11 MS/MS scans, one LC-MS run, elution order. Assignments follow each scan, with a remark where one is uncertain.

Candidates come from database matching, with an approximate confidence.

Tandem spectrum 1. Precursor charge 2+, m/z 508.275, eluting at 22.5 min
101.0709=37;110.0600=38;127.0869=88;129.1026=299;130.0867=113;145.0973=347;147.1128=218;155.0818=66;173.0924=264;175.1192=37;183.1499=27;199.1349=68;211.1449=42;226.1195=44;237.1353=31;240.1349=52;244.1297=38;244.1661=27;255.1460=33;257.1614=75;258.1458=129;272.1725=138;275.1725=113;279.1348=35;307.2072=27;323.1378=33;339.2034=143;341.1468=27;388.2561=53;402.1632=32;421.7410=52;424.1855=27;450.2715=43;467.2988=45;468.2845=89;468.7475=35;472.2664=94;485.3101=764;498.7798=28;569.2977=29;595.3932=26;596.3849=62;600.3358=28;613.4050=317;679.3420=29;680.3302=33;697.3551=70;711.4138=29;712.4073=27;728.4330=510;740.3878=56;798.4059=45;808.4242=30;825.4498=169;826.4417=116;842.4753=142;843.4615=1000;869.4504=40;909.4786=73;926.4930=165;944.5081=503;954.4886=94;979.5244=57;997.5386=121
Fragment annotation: 147.1128 (y1) | 275.1725 (y2) | 388.2561 (y3) | 485.3101 (y4) | 613.4050 (y5) | 307.2072 (y5++) | 728.4330 (y6) | 843.4615 (y7) | 944.5081 (y8) | 173.0924 (b2) | 129.1026 (y1-H2O) | 130.0867 (y1-NH3) | 257.1614 (y2-H2O) | 258.1458 (y2-NH3) | 467.2988 (y4-H2O) | 468.2845 (y4-NH3) | 596.3849 (y5-NH3) | 825.4498 (y7-H2O) | 826.4417 (y7-NH3) | 926.4930 (y8-H2O) | 155.0818 (b2-H2O) | 145.0973 (a2) | 183.1499 (PL-CO internal) | 211.1449 (PL internal) | 244.1297 (DK internal) | 339.2034 (PLQ internal) | 101.0709 (imm Q)
Rank 1: ATN(deam)DKPLQK
P(correct): 0.85
Lower-ranked matches: ATNDKPLQK picked at isotope +1 (0.15)
A deamidated peptide is hard to tell from a heavier isotope of the unmodified one.
Modifications: deamidation on N3 | Calculated monoisotopic mass: 1014.5346 Da | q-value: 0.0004 | Stretches of unproven order: none

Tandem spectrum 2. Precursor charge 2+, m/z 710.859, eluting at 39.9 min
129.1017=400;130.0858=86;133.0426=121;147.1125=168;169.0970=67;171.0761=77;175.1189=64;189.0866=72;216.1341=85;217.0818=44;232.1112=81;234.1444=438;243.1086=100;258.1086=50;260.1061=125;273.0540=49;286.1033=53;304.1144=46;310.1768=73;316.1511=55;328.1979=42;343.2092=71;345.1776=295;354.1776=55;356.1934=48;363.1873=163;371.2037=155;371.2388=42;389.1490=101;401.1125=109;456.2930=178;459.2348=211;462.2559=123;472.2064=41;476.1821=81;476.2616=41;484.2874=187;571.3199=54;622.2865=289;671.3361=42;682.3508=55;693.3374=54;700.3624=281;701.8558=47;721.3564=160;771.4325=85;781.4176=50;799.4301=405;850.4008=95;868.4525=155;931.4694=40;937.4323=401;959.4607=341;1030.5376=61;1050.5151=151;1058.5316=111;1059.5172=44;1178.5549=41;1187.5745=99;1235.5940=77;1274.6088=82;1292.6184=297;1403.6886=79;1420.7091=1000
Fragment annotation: 147.1125 (y1) | 234.1444 (y2) | 363.1873 (y3) | 462.2559 (y4) | 622.2865 (y5) | 721.3564 (y6) | 850.4008 (y7) | 937.4323 (y8) | 1050.5151 (y9) | 1235.5940 (y12) | 1292.6184 (y13) | 371.2037 (b5) | 484.2874 (b6) | 571.3199 (b7) | 700.3624 (b8) | 799.4301 (b9) | 959.4607 (b10) | 1058.5316 (b11) | 1187.5745 (b12) | 1274.6088 (b13) | 129.1017 (y1-H2O) | 130.0858 (y1-NH3) | 216.1341 (y2-H2O) | 345.1776 (y3-H2O) | 169.0970 (b2-NH3) | 354.1776 (b5-NH3) | 682.3508 (b8-H2O) | 781.4176 (b9-H2O) | 343.2092 (a5) | 456.2930 (a6) | 771.4325 (a9) | 931.4694 (a10) | 1030.5376 (a11) | 701.8558 (prec-H2O++) | 1420.7091 (prec) | 189.0866 (SE-CO internal) | 217.0818 (SE internal) | 232.1112 (VC(cam)-CO internal) | 243.1086 (GGGA internal) | 260.1061 (VC(cam) internal) | 316.1511 (SEV internal) | 389.1490 (EVC(cam) internal) | 476.1821 (SEVC(cam) internal) | 133.0426 (imm C(cam))
Rank 1: KGGGAISEVC(cam)VESK
P(correct): 0.75
Lower-ranked matches: anything else (0.25)

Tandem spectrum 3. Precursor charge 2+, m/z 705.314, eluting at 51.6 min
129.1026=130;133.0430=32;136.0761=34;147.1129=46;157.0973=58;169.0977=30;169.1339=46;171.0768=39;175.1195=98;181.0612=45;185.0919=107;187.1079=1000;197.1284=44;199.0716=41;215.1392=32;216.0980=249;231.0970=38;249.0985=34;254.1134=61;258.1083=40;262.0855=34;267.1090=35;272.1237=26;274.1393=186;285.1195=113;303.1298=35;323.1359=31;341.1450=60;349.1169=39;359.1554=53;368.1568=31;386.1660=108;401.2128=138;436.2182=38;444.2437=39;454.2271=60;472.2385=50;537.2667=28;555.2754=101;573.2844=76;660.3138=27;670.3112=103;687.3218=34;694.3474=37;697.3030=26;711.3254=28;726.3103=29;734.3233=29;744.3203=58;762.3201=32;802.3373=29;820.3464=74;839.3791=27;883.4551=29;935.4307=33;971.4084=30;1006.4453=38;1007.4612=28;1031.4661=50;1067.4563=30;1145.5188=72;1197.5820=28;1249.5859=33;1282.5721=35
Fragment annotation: 187.1079 (y2) | 274.1393 (y3) | 1006.4453 (y10) | 216.0980 (b2) | 303.1298 (b3) | 762.3201 (b8) | 169.0977 (y2-H2O) | 199.0716 (b2-NH3) | 285.1195 (b3-H2O) | 386.1660 (b4-H2O) | 744.3203 (b8-H2O) | 157.0973 (PS-CO internal) | 185.0919 (PS internal) | 197.1284 (LT-H2O internal) | 215.1392 (LT internal) | 254.1134 (PSS-H2O internal) | 262.0855 (TC(cam) internal) | 272.1237 (PSS internal) | 349.1169 (TC(cam)S internal) | 359.1554 (PSSS internal) | 472.2385 (PSSSL internal) | 573.2844 (PSSSLT internal) | 133.0430 (imm C(cam))
Rank 1: SQSTPSSSLTC(cam)SPA
P(correct): 0.90
Lower-ranked matches: none in contention
Modifications: carbamidomethylation on C11 | Calculated monoisotopic mass: 1408.6140 Da | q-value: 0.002 | Cleavage: one end was not made by the enzyme | Stretches of unproven order: S1-Q2, P5-S8, L9-C11, P13-A14

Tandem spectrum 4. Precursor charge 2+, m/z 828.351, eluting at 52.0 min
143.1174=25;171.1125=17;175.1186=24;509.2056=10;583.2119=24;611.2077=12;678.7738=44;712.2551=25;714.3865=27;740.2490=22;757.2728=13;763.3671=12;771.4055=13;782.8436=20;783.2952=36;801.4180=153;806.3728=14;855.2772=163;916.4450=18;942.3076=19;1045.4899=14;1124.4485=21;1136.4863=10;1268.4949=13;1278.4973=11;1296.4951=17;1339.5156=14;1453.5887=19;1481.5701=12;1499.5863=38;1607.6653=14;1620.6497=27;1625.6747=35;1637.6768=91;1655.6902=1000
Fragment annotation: 175.1186 (y1) | 714.3865 (y7) | 801.4180 (y8) | 916.4450 (y9) | 1045.4899 (y10) | 171.1125 (b2) | 611.2077 (b5) | 740.2490 (b6) | 855.2772 (b7) | 942.3076 (b8) | 1296.4951 (b12) | 1481.5701 (b14) | 1278.4973 (b12-H2O) | 143.1174 (a2) | 583.2119 (a5) | 712.2551 (a6) | 1268.4949 (a12) | 1453.5887 (a14) | 1655.6902 (prec)
Rank 1: GLEC(cam)EEDSPIGSQGR, carrying a sodium ion in place of a proton (+21.982 Da) at an undetermined site
P(correct): 0.90
Lower-ranked matches: none in contention

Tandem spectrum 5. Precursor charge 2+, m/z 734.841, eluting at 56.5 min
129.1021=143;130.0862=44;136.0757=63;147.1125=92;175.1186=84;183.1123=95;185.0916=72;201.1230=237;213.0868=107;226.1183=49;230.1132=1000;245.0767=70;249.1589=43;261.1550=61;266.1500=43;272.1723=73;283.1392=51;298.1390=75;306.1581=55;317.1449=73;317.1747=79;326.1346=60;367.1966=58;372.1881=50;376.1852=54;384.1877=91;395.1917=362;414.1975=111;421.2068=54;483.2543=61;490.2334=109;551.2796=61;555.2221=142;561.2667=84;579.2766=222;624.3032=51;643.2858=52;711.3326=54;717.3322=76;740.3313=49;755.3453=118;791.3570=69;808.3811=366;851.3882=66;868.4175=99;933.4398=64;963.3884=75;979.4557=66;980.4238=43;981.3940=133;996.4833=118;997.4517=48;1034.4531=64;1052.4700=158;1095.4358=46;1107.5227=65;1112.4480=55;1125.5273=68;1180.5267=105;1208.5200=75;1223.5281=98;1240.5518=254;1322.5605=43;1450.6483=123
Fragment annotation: 317.1449 (y3) | 414.1975 (y4) | 711.3326 (y7) | 808.3811 (y8) | 230.1132 (b3) | 213.0868 (y2-NH3) | 791.3570 (y8-NH3) | 283.1392 (b4-H2O) | 384.1877 (b5-H2O) | 483.2543 (b6-H2O) | 643.2858 (b7-H2O) | 740.3313 (b8-H2O) | 266.1500 (PPA internal) | 298.1390 (PAE internal) | 395.1917 (PPAE internal) | 579.2766 (PPAEPS internal)
Rank 1: TGAATVC(cam)PPAEPSPN
P(correct): 0.90
Lower-ranked matches: none in contention
Modifications: carbamidomethylation on C7 | Calculated monoisotopic mass: 1467.6664 Da | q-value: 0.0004 | Cleavage: one end was not made by the enzyme | Stretches of unproven order: T1-A3, A4-C7, P9-E11, S13-N15

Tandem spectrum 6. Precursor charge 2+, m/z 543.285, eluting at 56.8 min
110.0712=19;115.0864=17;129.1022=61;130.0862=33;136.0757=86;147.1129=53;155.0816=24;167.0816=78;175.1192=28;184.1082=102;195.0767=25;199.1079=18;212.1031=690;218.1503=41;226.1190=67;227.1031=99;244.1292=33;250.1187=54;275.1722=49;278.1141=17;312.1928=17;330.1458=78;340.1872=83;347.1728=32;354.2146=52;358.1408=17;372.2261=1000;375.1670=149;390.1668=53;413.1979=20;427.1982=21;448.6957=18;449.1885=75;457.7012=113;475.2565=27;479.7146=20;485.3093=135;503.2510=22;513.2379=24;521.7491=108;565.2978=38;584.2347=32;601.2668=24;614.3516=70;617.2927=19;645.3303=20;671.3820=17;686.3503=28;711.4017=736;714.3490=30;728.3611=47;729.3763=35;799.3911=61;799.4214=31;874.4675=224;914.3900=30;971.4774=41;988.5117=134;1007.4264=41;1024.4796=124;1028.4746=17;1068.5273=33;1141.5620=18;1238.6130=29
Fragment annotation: 147.1129 (y1) | 218.1503 (y2) | 275.1722 (y3) | 372.2261 (y4) | 485.3093 (y5) | 614.3516 (y6) | 711.4017 (y7) | 874.4675 (y8) | 988.5117 (y9) | 212.1031 (b2) | 375.1670 (b3) | 601.2668 (b5) | 714.3490 (b6) | 129.1022 (y1-H2O) | 130.0862 (y1-NH3) | 354.2146 (y4-H2O) | 971.4774 (y9-NH3) | 195.0767 (b2-NH3) | 358.1408 (b3-NH3) | 584.2347 (b5-NH3) | 184.1082 (a2) | 347.1728 (a3) | 686.3503 (a6) | 155.0816 (PG internal) | 199.1079 (PE-CO internal) | 226.1190 (PGA internal) | 227.1031 (PE internal) | 250.1187 (NY-CO internal) | 278.1141 (NY internal) | 340.1872 (PEI internal) | 390.1668 (YPE internal) | 503.2510 (YPEI internal) | 565.2978 (PEIPGA internal) | 136.0757 (imm Y)
Rank 1: PNYPEIPGAK
P(correct): 0.99
Lower-ranked matches: none in contention
Modifications: none | Calculated monoisotopic mass: 1084.5553 Da | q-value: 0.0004 | Stretches of unproven order: none

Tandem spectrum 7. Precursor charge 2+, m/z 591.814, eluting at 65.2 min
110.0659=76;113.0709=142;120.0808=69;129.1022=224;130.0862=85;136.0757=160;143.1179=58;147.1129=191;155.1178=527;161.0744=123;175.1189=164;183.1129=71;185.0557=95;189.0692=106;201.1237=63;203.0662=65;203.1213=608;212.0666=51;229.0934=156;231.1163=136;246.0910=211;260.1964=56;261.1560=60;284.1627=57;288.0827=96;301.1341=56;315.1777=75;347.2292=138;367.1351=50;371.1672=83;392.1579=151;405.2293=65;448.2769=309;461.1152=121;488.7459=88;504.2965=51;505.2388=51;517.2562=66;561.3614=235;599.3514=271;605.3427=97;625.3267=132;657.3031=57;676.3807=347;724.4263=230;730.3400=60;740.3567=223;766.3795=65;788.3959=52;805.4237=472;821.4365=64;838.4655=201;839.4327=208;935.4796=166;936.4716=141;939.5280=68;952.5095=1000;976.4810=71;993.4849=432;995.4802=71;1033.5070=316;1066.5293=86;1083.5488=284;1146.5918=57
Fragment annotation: 147.1129 (y1) | 260.1964 (y2) | 347.2292 (y3) | 448.2769 (y4) | 561.3614 (y5) | 724.4263 (y6) | 838.4655 (y7) | 952.5095 (y8) | 1083.5488 (y9) | 231.1163 (b2) | 129.1022 (y1-H2O) | 130.0862 (y1-NH3) | 821.4365 (y7-NH3) | 935.4796 (y8-NH3) | 1066.5293 (y9-NH3) | 203.1213 (a2) | 392.1579 (NNY internal) | 505.2388 (NNYL internal) | 136.0757 (imm Y)
Rank 1: VMNNYLTSIK
P(correct): 0.99
Lower-ranked matches: none in contention
Modifications: none | Calculated monoisotopic mass: 1181.6114 Da | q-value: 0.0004 | Cleavage: one end was not made by the enzyme | Stretches of unproven order: none

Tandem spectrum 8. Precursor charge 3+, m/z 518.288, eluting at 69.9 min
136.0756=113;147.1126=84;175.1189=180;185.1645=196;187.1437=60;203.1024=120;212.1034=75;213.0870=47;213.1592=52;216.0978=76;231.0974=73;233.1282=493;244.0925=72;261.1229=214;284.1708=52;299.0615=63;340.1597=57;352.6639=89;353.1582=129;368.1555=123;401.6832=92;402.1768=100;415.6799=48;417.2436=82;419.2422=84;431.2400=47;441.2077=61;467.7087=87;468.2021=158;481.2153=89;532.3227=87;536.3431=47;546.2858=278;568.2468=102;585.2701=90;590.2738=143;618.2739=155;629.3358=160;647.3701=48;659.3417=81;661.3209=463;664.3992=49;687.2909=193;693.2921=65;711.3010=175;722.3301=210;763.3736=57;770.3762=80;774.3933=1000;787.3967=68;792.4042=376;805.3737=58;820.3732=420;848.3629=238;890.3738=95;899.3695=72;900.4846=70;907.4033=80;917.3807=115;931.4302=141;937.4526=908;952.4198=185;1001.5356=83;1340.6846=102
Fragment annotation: 147.1126 (y1) | 284.1708 (y2) | 431.2400 (y3) | 659.3417 (y5) | 787.3967 (y6) | 900.4846 (y7) | 1001.5356 (y8) | 1340.6846 (y11) | 213.1592 (b2) | 770.3762 (y6-NH3) | 185.1645 (a2)
Rank 1: IVPNQTLQEVFHK
P(correct): 0.40
Lower-ranked matches: anything else (0.60)

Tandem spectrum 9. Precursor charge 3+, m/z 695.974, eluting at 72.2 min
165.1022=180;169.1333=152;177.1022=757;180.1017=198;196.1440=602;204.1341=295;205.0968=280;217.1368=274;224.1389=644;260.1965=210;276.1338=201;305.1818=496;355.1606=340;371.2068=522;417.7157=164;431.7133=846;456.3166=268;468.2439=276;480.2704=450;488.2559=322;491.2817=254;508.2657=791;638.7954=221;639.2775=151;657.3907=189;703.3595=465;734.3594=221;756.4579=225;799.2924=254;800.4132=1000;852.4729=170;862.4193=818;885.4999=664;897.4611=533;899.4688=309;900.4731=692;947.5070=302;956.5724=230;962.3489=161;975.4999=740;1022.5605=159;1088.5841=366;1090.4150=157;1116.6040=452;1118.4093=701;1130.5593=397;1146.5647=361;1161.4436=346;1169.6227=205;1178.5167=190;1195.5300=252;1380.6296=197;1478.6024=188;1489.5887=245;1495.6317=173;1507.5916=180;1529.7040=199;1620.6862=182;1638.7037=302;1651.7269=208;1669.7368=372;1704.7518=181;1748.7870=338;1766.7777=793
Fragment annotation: 260.1965 (y2) | 491.2817 (y5) | 703.3595 (y7) | 800.4132 (y8) | 897.4611 (y9) | 1669.7368 (y16) | 1766.7777 (y17) | 205.0968 (b2) | 1118.4093 (b10) | 1495.6317 (y14-H2O) | 1651.7269 (y16-H2O) | 1748.7870 (y17-H2O) | 177.1022 (a2) | 1090.4150 (a10)
Rank 1: GFDPGVDTYQAPPPDGSSLK and a calcium ion in place of two protons (+37.947 Da), position not fixed by the fragments
P(correct): 0.40
Lower-ranked matches: anything else (0.60)

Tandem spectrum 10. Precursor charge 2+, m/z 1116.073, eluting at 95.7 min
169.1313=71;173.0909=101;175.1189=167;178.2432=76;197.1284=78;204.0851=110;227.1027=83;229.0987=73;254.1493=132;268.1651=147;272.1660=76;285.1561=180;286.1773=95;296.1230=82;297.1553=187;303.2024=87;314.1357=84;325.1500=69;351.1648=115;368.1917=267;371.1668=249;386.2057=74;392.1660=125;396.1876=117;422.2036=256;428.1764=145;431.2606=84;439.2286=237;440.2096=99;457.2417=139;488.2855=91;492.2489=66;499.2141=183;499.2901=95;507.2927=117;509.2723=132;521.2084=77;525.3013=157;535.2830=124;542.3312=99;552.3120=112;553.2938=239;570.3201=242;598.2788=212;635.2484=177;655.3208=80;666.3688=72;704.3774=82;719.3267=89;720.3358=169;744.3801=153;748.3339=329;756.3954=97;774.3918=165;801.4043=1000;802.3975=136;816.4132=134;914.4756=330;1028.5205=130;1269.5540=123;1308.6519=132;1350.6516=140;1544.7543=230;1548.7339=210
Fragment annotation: 303.2024 (y2) | 488.2855 (y4) | 801.4043 (y7) | 1028.5205 (y9) | 1548.7339 (y13) | 285.1561 (b3) | 386.2057 (b4) | 457.2417 (b5) | 570.3201 (b6) | 286.1773 (y2-NH3) | 914.4756 (y16-H2O++) | 368.1917 (b4-H2O) | 439.2286 (b5-H2O) | 440.2096 (b5-NH3) | 552.3120 (b6-H2O) | 553.2938 (b6-NH3) | 666.3688 (b7-NH3) | 542.3312 (a6) | 296.1230 (PSE-H2O internal) | 314.1357 (PSE internal) | 392.1660 (PMY internal) | 428.1764 (PSEN internal) | 499.2141 (PSENA internal) | 521.2084 (PMYE internal) | 598.2788 (PSENAV internal) | 635.2484 (PMYEN internal) | 748.3339 (PMYENL internal)
Rank 1: ANVTALLPMYENLPSENAVK(cam)
P(correct): 0.25
Lower-ranked matches: ANVTALLPMYENLPSE(cam)NAVK (0.10); anything else (0.65)
These differ only in where the modification sits.

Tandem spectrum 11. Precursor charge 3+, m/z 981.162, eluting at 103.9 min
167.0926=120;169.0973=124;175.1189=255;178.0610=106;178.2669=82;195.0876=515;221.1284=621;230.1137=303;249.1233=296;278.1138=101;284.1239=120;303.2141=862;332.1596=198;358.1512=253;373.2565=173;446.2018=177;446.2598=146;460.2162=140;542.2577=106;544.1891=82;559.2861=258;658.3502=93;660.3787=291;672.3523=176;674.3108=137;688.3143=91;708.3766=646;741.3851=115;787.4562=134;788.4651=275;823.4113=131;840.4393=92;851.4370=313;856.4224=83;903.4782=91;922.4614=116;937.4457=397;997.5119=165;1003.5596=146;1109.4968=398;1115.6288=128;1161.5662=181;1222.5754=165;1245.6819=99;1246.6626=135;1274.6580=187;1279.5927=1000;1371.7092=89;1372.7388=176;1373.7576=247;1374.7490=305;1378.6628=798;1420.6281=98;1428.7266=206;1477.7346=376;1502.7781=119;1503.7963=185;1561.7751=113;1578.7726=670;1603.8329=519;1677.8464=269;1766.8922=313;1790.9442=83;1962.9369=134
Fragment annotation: 175.1189 (y1) | 303.2141 (y2) | 708.3766 (y6) | 823.4113 (y7) | 937.4457 (y8) | 1109.4968 (y10) | 1222.5754 (y11) | 1279.5927 (y12) | 1378.6628 (y13) | 1477.7346 (y14) | 1578.7726 (y15) | 1677.8464 (y16) | 1790.9442 (y17) | 249.1233 (b2) | 1561.7751 (y15-NH3) | 332.1596 (b3-H2O) | 460.2162 (b4-H2O) | 856.4224 (b8-H2O) | 221.1284 (a2) | 169.0973 (PA internal) | 230.1137 (TQ internal) | 278.1138 (YN internal) | 284.1239 (DPA internal) | 446.2018 (PAYN internal) | 559.2861 (PAYNL internal) | 658.3502 (PAYNLV internal)
Rank 1: TFTQLDPAYNLVTVVGLGDNN(deam)AGYNKR
P(correct): 0.90
Lower-ranked matches: TFTQLDPAYNLVTVVGLGDNNAGYN(deam)KR (0.10)
These differ only in where the modification sits.
Modifications: deamidation on N21 | Calculated monoisotopic mass: 2940.4618 Da | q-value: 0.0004 | Stretches of unproven order: T1-F2, T3-N10, G18-D19, A22-N25

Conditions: The sample: organism: Cuerna striata; material: spermatostyles (pooled from several males); extract: SDS-PAGE gel slice, in-gel tryptic digest; fraction: gel slice 2. Peptides were produced with trypsin as the protease. What were the spectra measured on? Orbitrap Fusion Lumos.